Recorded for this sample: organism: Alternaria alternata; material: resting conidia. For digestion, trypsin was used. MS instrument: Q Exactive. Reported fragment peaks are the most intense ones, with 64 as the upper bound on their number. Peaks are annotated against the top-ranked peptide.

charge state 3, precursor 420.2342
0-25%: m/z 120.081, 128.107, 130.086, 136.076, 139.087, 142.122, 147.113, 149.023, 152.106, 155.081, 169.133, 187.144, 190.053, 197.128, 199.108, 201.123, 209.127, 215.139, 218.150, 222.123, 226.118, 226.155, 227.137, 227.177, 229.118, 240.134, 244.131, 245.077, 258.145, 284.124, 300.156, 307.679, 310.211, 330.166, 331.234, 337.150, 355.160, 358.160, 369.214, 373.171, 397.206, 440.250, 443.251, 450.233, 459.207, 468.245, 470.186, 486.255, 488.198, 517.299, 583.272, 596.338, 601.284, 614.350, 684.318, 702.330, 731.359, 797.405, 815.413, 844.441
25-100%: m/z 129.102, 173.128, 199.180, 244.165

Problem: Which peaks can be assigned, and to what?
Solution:
m/z 147.113: y1 +K
m/z 244.165: y2 +P
m/z 731.359: y6
m/z 844.441: y7 +L
m/z 201.123: b2 +SL
m/z 129.102: y1-H2O
m/z 130.086: y1-NH3
m/z 226.155: y2-H2O
m/z 227.137: y2-NH3
m/z 300.156: y5-NH3++
m/z 173.128: a2
m/z 330.166: int. TLD
m/z 355.160: int. DEK-H2O
m/z 358.160: int. LDE
m/z 373.171: int. DEK
m/z 443.251: int. LTLD
m/z 459.207: int. TLDE
m/z 486.255: int. LDEK
m/z 488.198: int. DEKD

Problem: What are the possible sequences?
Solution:
1. SLLTLDEKDPK (very likely)

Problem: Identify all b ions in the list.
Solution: b2.

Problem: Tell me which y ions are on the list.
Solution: y1, y2, y6 and y7.

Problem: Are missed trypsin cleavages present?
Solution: The number of missed sites is 1: after K8.